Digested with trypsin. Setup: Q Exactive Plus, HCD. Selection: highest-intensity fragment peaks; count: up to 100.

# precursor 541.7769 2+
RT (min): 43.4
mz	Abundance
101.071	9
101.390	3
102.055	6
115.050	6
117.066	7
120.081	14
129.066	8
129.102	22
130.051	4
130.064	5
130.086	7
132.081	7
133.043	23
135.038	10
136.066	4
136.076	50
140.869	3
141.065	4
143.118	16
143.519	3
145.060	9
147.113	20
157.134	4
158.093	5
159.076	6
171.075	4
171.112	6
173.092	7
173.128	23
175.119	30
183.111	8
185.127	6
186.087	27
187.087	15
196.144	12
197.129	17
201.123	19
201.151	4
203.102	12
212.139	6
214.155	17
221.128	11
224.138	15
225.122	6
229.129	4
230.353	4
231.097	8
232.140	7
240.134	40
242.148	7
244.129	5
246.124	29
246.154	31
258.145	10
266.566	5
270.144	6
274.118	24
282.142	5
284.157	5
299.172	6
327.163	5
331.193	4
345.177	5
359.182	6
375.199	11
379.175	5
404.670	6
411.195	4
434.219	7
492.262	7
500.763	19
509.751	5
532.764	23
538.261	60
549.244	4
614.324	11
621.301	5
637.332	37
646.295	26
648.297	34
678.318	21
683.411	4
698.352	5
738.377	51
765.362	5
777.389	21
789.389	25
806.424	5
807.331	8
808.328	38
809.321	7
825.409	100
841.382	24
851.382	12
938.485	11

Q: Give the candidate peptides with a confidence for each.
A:
  GSLSTVYEAR (99%)

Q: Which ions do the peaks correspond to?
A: [(102.055, "imm. E"), (117.066, "a2+"), (136.076, "imm. Y"), (145.060, "b2+"), (158.093, "y1-NH3+"), (175.119, "y1+"), (229.129, "y2-NH3+"), (240.134, "b3-H2O+"), (246.154, "y2+"), (258.145, "b3+"), (327.163, "b4-H2O+"), (345.177, "b4+"), (375.199, "y3+"), (538.261, "y4+"), (637.332, "y5+"), (738.377, "y6+"), (825.409, "y7+"), (938.485, "y8+")]

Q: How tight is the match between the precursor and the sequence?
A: Taking 541.7775 as the calculated m/z, the error equals -1.1 ppm.

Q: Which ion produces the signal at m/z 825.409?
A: You are looking at y7+ at m/z 825.409, which corresponds to the last 7 residues (STVYEAR), charge 1+.